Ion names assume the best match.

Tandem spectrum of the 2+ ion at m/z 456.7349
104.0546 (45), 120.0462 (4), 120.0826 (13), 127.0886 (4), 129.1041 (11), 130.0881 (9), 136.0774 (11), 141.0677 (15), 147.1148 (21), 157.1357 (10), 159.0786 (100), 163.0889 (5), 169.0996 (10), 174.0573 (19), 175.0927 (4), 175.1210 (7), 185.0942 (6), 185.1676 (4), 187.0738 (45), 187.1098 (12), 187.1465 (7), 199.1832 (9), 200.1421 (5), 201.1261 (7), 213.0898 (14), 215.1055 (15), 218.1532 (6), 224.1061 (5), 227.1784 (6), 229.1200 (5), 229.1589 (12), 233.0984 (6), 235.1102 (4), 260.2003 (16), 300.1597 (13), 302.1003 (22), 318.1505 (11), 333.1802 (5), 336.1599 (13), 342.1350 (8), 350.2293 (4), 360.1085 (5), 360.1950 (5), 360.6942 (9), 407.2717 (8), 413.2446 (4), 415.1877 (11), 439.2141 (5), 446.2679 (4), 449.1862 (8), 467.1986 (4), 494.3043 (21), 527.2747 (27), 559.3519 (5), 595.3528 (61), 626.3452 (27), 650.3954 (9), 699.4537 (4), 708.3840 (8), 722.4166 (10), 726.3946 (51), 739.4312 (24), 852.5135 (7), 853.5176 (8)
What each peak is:
immonium M 104.0546
immonium F 120.0826
y1-H2O 129.1041
y1-NH3 130.0881
y1 147.1148
a2 159.0786
b2 187.0738
int MT 233.0984
int SF 235.1102
y2 260.2003
int TSF-H2O 318.1505
int TSF 336.1599
y3 407.2717
int MTSF 467.1986
y4 494.3043
y5 595.3528
y6-H2O 708.3840
y6 726.3946
Proposed peptide: DAMTSFIK
Conf.: 99%
Modified residues: none
Theoretical neutral mass: 911.4423 Da
Precursor error: +14.2 ppm
Bond coverage: 6 of 7
Protein match: dextransucrase (KIJ07_01180, A0ABS7V231)
Location: 409-416
Precursor neutral mass: 911.455 Da
Probable second peptide in the scan: VDADLIIVGAHSR, charge 3, m/z 455.93; its peaks: y1 175.1210, b2 215.1055, y5 527.2747, y6 626.3452, y7 739.4312, y8 852.5135

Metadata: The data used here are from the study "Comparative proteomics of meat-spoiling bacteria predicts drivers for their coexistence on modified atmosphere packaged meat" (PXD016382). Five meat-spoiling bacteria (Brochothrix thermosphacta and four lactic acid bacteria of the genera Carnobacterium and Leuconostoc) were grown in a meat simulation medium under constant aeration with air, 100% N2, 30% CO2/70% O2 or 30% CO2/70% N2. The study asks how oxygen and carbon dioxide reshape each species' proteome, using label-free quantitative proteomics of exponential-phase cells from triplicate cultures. Experimental condition: material: bacterial cells; medium: meat simulation medium; time: exponential growth phase. Protease: trypsin. For these measurements the instrument was Q Exactive HF-X and fragmentation was done by HCD.